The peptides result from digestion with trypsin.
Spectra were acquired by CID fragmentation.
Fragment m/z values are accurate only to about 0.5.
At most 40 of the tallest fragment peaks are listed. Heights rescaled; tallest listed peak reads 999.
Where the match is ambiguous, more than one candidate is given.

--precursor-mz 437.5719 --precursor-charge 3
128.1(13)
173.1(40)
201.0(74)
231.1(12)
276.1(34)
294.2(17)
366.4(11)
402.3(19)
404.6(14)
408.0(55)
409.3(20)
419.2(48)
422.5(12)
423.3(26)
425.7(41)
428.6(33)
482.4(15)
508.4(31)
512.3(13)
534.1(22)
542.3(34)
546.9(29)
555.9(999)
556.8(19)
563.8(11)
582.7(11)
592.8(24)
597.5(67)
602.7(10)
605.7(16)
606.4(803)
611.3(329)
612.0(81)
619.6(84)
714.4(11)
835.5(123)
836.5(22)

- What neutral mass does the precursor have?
  1309.694 Da, i.e. (m/z − 1.00728) × 3.

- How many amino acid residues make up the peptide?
  11 residues long.

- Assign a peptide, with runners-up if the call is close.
  VTFKPDDTIFK
Est. probability: 99%

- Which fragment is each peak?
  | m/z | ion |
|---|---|
| 508.4 | y4 |
| 835.5 | y7 +PDD |
| 555.9 | y9²⁺ +FK |
| 606.4 | y10²⁺ +T |
| 201.0 | b2 +VT |
| 409.3 | y7-H2O²⁺ |
| 546.9 | y9-H2O²⁺ |
| 597.5 | y10-H2O²⁺ |
| 173.1 | a2 |
| 836.5 | y7 M+1 |

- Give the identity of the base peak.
  That's y9²⁺ at m/z 555.9, in other words the last 9 residues (FKPDDTIFK), charge 2+.

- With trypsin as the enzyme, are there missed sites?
  Missed cleavages: none.